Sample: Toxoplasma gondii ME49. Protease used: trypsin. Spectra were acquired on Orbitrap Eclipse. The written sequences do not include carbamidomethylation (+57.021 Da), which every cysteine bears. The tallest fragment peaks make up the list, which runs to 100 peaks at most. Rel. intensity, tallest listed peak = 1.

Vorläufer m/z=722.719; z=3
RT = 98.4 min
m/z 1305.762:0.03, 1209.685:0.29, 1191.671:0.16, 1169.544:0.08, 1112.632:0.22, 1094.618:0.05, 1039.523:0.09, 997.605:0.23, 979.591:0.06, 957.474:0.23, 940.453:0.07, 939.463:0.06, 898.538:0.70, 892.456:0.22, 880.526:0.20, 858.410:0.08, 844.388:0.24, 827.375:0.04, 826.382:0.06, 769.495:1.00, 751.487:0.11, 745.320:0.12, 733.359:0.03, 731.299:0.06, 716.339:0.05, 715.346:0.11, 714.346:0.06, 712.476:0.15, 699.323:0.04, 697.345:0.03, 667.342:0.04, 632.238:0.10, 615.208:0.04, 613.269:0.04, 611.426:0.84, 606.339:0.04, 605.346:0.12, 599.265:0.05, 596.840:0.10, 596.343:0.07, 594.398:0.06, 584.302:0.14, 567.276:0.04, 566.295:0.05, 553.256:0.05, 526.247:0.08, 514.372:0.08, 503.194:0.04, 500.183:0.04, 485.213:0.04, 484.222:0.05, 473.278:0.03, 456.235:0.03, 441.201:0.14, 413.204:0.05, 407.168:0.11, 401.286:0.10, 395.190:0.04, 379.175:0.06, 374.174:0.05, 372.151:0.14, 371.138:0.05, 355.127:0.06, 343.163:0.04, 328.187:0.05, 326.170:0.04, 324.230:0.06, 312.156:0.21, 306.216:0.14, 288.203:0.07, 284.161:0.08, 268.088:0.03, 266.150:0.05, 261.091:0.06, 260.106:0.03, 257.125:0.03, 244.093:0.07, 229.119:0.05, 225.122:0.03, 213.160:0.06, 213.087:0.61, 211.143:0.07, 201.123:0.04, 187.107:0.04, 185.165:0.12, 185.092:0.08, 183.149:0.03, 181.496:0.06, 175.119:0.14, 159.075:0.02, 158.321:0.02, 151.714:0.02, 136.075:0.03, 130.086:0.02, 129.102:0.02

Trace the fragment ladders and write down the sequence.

The 3+ precursor ion, m/z 722.719, has neutral mass 2165.135 Da.

Here is the y series, read from the C-terminus and starting from water plus a proton (19.018):
y1 175.119: +156.101 = R
y2 288.203: +113.084 = L/I
y3 401.286: +113.083 = L/I
y4 514.372: +113.086 = L/I
y5 611.426: +97.054 = P
y6 712.476: +101.050 = T
y7 769.495: +57.019 = G
y8 898.538: +129.043 = E
y9 997.605: +99.067 = V
y10 1112.632: +115.027 = D
y11 1209.685: +97.053 = P
Final y -> MH+: 956.46 = a gap of unknown composition

The b series is read from the N-terminus and starts from a proton (1.007):
b2 213.160: +212.153 = a gap that could be L/I + V
b3 328.187: +115.027 = D
b5 584.302: +256.115 = maybe Q + Q
b6 715.346: +131.044 = M
b7 844.388: +129.042 = E
b8 957.474: +113.086 = L/I
b10 1169.544: +212.070 = a gap that could be D + P

Together the steps give <gap 212.153>D<gap 256.115>MELPDVEGTPLLLR, with each open stretch written as its mass. Leu and Ile weigh the same, so both are written L.

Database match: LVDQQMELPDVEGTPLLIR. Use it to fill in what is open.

LV accounts for the 212.153 gap (calc. 212.152).
QQ accounts for the 256.115 gap (calc. 256.117).
Its calculated mass is 2165.140 Da, and the precursor gives 2165.135.

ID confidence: 99%
Ion assignments: 769.495 (y7); 611.426 (y5); 898.538 (y8); 213.087 (int PD); 1209.685 (y11); 844.388 (b7); 957.474 (b8); 997.605 (y9); 1112.632 (y10); 312.156 (int PDV); 880.526 (y8-H2O); 1191.671 (y11-H2O); 712.476 (y6); 584.302 (b5); 175.119 (y1); 441.201 (int PDVE); 372.151 (int DQQ); 306.216 (y5 2+); 185.165 (a2); 605.346 (y11 2+); 751.487 (y7-H2O); 715.346 (b6); 401.286 (y3); 514.372 (y4); 185.092 (int PD-CO); 1169.544 (b10); 244.093 (int DQ); 288.203 (y2); 940.453 (b8-NH3); 596.343 (y11-H2O 2+); 211.143 (int LP); 261.091 (int ME); 826.382 (b7-H2O); 594.398 (y5-NH3); 939.463 (b8-H2O); 324.230 (int PLL); 213.160 (b2); 979.591 (y9-H2O); 599.265 (int PDVEGT); 374.174 (int MEL); 229.119 (int VE); 566.295 (b5-H2O); 1094.618 (y10-H2O); 328.187 (b3); 567.276 (b5-NH3); 201.123 (int VE-CO); 503.194 (int DQQM); 326.170 (int LPD); 343.163 (int VDQ); 257.125 (int QQ); 183.149 (int LP-CO); 260.106 (int QM); 159.075 (int GT)